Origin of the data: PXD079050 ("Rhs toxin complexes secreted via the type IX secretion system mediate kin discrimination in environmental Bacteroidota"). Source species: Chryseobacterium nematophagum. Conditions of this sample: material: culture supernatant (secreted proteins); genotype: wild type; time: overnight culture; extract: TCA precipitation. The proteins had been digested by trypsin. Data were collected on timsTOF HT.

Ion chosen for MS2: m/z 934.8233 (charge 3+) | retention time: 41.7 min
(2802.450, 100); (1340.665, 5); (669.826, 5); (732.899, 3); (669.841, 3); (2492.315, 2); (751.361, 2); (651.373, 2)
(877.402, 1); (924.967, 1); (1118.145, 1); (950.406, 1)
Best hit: IAEGNSILRPIHYPPITEEPDDAVR (0.60)
Fragment assignments:
651.373 → b12++
669.826 → y12++
732.899 → b13++
751.361 → y13++
924.967 → y16++
2802.450 → prec